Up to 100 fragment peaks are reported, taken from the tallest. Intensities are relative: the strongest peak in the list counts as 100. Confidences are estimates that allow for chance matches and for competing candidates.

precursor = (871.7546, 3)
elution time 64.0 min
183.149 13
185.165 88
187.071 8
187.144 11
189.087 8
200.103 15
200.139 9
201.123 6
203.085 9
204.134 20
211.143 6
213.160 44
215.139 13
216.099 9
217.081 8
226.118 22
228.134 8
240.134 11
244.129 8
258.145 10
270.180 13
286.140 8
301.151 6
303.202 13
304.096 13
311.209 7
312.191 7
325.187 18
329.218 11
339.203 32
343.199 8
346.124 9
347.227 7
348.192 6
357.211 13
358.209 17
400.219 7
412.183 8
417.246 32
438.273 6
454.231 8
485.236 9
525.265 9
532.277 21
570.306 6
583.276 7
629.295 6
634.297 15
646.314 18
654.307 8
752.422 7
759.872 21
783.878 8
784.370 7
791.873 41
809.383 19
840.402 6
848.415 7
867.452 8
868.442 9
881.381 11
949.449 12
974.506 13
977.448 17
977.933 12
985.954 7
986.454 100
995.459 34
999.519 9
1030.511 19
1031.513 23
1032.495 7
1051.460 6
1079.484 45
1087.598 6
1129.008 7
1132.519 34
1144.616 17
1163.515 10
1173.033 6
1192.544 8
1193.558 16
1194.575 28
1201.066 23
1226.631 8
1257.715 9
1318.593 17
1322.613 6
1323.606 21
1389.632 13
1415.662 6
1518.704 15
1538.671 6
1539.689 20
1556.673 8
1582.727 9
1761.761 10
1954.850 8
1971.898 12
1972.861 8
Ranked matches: {"VLGSVGEPINEEAWHWYNN(+0.98)NVGK": "good"}
Elemental formula: C118H169N31O37 | Explained intensity: 58% | Observed mass: 2612.242 Da
Annotation: 986.45 -> y16 2+; 185.17 -> a2; 1079.48 -> y18 2+; 213.16 -> b2; 995.46 -> y8; 1132.52 -> y9; 417.25 -> y4; 339.20 -> b4-H2O; 226.12 -> internal GSV-H2O; 532.28 -> y5; 204.13 -> y2; 809.38 -> y7; 646.31 -> y6; 325.19 -> internal PIN; 977.45 -> y16-H2O 2+; 1318.59 -> y10; 270.18 -> b3; 183.15 -> internal PI-CO; 357.21 -> b4; 1389.63 -> y11; 303.20 -> y3; 977.93 -> y16-NH3 2+; 1971.90 -> y16; 881.38 -> y14 2+; 240.13 -> internal LGS-H2O; 329.22 -> a4; 1761.76 -> y14; 258.15 -> internal LGS; 1163.52 -> y20-H2O 2+; 200.14 -> internal IN-CO; 654.31 -> internal PINEEA; 228.13 -> internal IN; 187.07 -> internal GE; 454.23 -> internal EPIN; 1192.54 -> y21-NH3 2+; 244.13 -> internal GSV; 286.14 -> internal VGE; 1954.85 -> y16-NH3; 583.28 -> internal PINEE; 1129.01 -> y19 2+; 400.22 -> y4-NH3; 1032.50 -> b18-H2O 2+; 629.30 -> y6-NH3; 301.15 -> internal GSVG; 211.14 -> internal PI; 438.27 -> b5-H2O

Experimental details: Organism: Maribacter sp. MAR_2009_72. Conditions of this sample: strain: MAR_2009_72 (DSM 29384); material: cells; medium: HaHa_100V with 0.3 g/L casamino acids; treatment: galactose; dose: 2 g/L; time: harvest at OD600 0.25. For digestion, trypsin was used. Fragmentation: HCD; instrument: Q Exactive HF.